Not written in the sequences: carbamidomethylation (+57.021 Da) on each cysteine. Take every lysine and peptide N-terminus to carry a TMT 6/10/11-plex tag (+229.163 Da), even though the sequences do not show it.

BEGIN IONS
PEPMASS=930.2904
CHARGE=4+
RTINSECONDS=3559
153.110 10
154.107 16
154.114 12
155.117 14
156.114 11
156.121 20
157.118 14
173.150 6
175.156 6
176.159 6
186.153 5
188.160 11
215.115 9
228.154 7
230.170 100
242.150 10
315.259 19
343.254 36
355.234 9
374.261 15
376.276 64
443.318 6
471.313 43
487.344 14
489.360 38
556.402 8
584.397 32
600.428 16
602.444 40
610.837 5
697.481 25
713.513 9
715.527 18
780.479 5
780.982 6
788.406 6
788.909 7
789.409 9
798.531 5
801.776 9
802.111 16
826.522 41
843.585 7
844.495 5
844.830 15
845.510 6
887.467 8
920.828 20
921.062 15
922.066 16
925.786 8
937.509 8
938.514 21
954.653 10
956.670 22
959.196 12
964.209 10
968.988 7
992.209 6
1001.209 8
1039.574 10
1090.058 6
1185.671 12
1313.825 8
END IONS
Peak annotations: 376.276 (y1 +K), 489.360 (y2 +I), 602.444 (y3 +L), 715.527 (y4 +I), 843.585 (y5 +Q), 956.670 (y6 +L), 1313.825 (y9 +LED), 922.066 (y12 2+ +GKD), 343.254 (b1 +L), 471.313 (b2 +Q), 584.397 (b3 +L), 697.481 (b4 +L), 826.522 (b5 +E), 1185.671 (b8 +PFD), 938.514 (b11 2+ +KW[Dioxidation]D), 959.196 (b18 3+), 1039.574 (b20 3+ +QI), 315.259 (a1), 443.318 (a2), 556.402 (a3), 798.531 (a5), 925.786 (precursor-H2O 4+), 242.150 (internal-QL), 355.234 (internal-QLL), 230.170 (tag ion)
Top hit: LQLLEPFDKW[Dioxidation]DGKDLEDLQILIK (high, 85%); or other (very low, 15%)
Molecular formula: C161[13C]16H285N33[15N]4O48 | Precursor error: -2.4 ppm | Explained intensity: 61% | Cleavages seen: 14 of 22 | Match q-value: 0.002 | Species: Mus musculus | Neutral mass: 3717.132 Da

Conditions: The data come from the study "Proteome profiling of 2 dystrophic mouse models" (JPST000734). This sample is of Mus musculus origin. The sample: strain: C57BL/6 background; material: tibialis anterior muscle; health: mixed: healthy and Duchenne muscular dystrophy models; multiplexed genotypes: wild type, mdx, mdx52 (3 mice each); fraction: IEF fraction 39. Proteins were cut into peptides with trypsin. Mass spectrometer Q Exactive, fragmentation HCD.